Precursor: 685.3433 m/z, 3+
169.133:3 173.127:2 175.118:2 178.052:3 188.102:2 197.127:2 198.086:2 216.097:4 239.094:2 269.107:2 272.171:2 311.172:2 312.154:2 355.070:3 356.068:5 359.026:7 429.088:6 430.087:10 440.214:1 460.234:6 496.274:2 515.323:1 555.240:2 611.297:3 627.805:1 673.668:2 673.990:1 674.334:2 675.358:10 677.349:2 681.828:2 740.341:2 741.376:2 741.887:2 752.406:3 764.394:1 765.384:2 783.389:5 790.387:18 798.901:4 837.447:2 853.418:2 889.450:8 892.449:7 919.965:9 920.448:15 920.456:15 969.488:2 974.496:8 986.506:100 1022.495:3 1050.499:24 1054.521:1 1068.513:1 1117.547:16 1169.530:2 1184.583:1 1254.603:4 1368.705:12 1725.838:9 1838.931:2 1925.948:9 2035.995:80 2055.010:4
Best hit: QSIEDKVHMPVDC(+57.02)INIR (prob. 99%)
Elemental formula: C86H144N26O28S2; Monoisotopic mass: 2053.0085 Da; Precursor error: -0.2 ppm; Intensity explained: 57%; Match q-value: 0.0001; Protein: Pleckstrin homology domain-containing family B member 2 (Plekhb2, Q9QZC7); Position in protein: 41-57; Precursor neutral mass: 2053.008 Da; Order not fixed by the main ion series: D5-V7, I14-I16
Peak identities:
169.133 3 int PV-CO
173.127 2 ?
175.118 2 y1
178.052 3 ?
188.102 2 a2
197.127 2 int PV
198.086 2 b2-H2O
216.097 4 b2
239.094 2 ?
269.107 2 int HM
272.171 2 ?
311.172 2 b3-H2O
312.154 2 b3-NH3
355.070 3 ?
356.068 5 ?
359.026 7 ?
429.088 6 ?
430.087 10 ?
440.214 1 b4-H2O
460.234 6 b8-H2O++
496.274 2 ?
515.323 1 y4
555.240 2 b5-H2O
611.297 3 ?
627.805 1 y10++
673.668 2 ?
673.990 1 ?
674.334 2 ?
675.358 10 y5
677.349 2 ?
681.828 2 b12-NH3++
740.341 2 ?
741.376 2 ?
741.887 2 ?
752.406 3 ?
764.394 1 ?
765.384 2 ?
783.389 5 b7-NH3
790.387 18 y6
798.901 4 y13++
837.447 2 ?
853.418 2 ?
889.450 8 y7
892.449 7 ?
919.965 9 y15++
920.448 15 b8-NH3
920.456 15 ?
969.488 2 y8-NH3
974.496 8 ?
986.506 100 y8
1022.495 3 ?
1050.499 24 b9-H2O
1054.521 1 ?
1068.513 1 b9
1117.547 16 y9
1169.530 2 ?
1184.583 1 ?
1254.603 4 y10
1368.705 12 ?
1725.838 9 y14
1838.931 2 y15
1925.948 9 y16
2035.995 80 ?
2055.010 4 ?

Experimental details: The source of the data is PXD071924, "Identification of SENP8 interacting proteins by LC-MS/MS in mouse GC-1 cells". The sample material stems from Mus musculus. Anti-Flag immunoprecipitation from transfected GC-1 cell lysates, SDS-PAGE, in-gel reduction, alkylation and tryptic digestion, C18 StageTip cleanup; nanoLC (Easy-nLC 1200) on Orbitrap Fusion Lumos, data-dependent HCD, label-free quantification. Sample details: strain: GC-1 spermatogonial cell line; material: cell lysate; genotype: Flag-SENP8 overexpression; extract: anti-Flag immunoprecipitation, in-gel digest. Protein cleavage by trypsin. Spectra were acquired on Orbitrap Fusion Lumos. Where isotope peaks gave a fragment's charge, it was converted to its singly charged m/z.